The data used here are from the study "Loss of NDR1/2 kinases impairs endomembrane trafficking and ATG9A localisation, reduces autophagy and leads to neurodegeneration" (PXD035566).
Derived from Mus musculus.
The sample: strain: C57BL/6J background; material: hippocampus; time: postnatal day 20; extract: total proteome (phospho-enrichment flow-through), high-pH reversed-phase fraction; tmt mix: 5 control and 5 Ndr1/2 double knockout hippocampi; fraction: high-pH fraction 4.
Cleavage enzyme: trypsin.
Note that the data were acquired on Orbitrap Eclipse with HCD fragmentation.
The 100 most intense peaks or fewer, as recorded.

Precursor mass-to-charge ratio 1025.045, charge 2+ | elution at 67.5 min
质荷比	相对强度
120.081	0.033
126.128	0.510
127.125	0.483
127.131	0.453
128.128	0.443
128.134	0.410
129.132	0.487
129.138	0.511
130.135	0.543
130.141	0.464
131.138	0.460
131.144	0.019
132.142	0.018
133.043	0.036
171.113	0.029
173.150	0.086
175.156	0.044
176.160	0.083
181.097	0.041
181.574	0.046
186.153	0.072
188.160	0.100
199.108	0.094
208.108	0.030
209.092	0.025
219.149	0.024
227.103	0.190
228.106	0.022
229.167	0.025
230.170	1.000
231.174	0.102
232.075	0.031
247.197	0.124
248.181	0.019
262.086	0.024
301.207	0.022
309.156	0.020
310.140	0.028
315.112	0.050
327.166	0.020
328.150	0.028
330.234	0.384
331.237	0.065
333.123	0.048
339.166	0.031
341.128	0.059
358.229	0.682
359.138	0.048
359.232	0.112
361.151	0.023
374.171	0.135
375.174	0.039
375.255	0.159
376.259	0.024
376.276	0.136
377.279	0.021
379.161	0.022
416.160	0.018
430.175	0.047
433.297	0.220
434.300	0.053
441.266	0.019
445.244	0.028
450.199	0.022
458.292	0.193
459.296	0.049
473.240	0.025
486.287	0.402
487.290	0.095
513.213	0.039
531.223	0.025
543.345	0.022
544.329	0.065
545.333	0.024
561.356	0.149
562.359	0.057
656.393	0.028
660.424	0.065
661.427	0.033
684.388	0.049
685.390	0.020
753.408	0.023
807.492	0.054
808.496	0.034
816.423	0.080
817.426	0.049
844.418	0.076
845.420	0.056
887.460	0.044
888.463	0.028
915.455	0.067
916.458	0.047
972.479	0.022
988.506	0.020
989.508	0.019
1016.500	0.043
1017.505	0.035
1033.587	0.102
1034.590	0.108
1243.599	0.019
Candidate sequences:
1. (tmt)-QQPTC(cam)ATPEFVQGK(tmt) [99%]
Modifications: a TMT 6/10/11-plex tag on the N-terminus, carbamidomethylation on C5 and a TMT 6/10/11-plex tag on K14 | Theoretical neutral mass: 2048.0767 Da | Cleavages seen: 11 of 13 | Protein: Leucine-rich repeat and immunoglobulin-like domain-containing nogo receptor-interacting protein 1 (Lingo1, Q9D1T0) | Residues: 386-399 | Order not shown by the fragments: P3-T4, P8-E9
Matched peaks: 376.276 (y1) | 433.297 (y2) | 561.356 (y3) | 660.424 (y4) | 807.492 (y5) | 1033.587 (y7) | 358.229 (b1) | 486.287 (b2) | 684.388 (b4) | 844.418 (b5) | 915.455 (b6) | 1016.500 (b7) | 543.345 (y3-H2O) | 544.329 (y3-NH3) | 330.234 (a1) | 458.292 (a2) | 656.393 (a4) | 816.423 (a5) | 887.460 (a6) | 988.506 (a7) | 171.113 (int(PT-CO)) | 181.097 (int(PT-H2O)) | 199.108 (int(PT)) | 209.092 (int(PE-H2O)) | 227.103 (int(PE)) | 232.075 (int(C(cam)A)) | 262.086 (int(TC(cam))) | 309.156 (int(QPT-H2O)) | 310.140 (int(TPE-H2O)) | 315.112 (int(TC(cam)A-H2O)) | 327.166 (int(QPT)) | 328.150 (int(TPE)) | 333.123 (int(TC(cam)A)) | 341.128 (int(PTC(cam)-H2O)) | 359.138 (int(PTC(cam))) | 374.171 (int(PEF)) | 430.175 (int(PTC(cam)A)) | 473.240 (int(PEFV)) | 531.223 (int(PTC(cam)AT)) | 120.081 (Imm-F) | 133.043 (Imm-C(cam)) | 230.170 (intact tag) | 126.128 (reporter) | 127.125 (reporter) | 127.131 (reporter) | 128.128 (reporter) | 128.134 (reporter) | 129.132 (reporter) | 129.138 (reporter) | 130.135 (reporter) | 130.141 (reporter) | 131.138 (reporter) | 131.144 (reporter) | 132.142 (reporter iso1) | 228.106 (int(PE) iso1) | 231.174 (intact tag iso1) | 331.237 (a1 iso1) | 359.232 (b1 iso1) | 375.174 (int(PEF) iso1) | 377.279 (y1 iso1) | 434.300 (y2 iso1) | 459.296 (a2 iso1) | 487.290 (b2 iso1) | 545.333 (y3-NH3 iso1) | 562.359 (y3 iso1) | 661.427 (y4 iso1) | 685.390 (b4 iso1) | 808.496 (y5 iso1) | 817.426 (a5 iso1) | 845.420 (b5 iso1) | 888.463 (a6 iso1) | 916.458 (b6 iso1) | 989.508 (a7 iso1) | 1017.505 (b7 iso1) | 1034.590 (y7 iso1)